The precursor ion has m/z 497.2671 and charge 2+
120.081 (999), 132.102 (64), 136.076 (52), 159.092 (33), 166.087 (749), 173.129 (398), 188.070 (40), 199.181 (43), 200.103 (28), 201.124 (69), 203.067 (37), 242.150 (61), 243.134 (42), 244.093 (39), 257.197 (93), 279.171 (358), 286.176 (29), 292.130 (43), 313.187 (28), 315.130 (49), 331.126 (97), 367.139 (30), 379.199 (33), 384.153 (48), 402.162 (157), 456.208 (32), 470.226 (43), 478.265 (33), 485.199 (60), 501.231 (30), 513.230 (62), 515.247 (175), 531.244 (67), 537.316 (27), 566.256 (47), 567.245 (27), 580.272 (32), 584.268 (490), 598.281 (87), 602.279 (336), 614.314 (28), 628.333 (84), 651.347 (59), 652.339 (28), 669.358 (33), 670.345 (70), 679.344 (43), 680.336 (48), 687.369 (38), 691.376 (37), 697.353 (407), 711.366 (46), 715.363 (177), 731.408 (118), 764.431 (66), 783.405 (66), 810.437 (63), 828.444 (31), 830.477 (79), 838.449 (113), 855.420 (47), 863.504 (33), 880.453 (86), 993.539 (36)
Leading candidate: LTSNDALLF
Conf.: 98%
Mods: none
Monoisotopic mass: 992.5179 Da
Intensity explained: 54%
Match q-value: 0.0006
Taxon: Homo sapiens
What each peak is: 120.081 [immonium F], 166.087 [y1], 279.171 [y2], 513.230 [b5-H2O], 531.244 [b5], 584.268 [b6-H2O], 602.279 [b6], 687.369 [a7], 697.353 [b7-H2O], 715.363 [b7], 810.437 [b8-H2O], 828.444 [b8]

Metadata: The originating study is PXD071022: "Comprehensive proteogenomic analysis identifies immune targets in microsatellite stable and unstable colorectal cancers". The origin of the sample is Homo sapiens. The workflow contained no protease digestion step. Run on Orbitrap Ascend.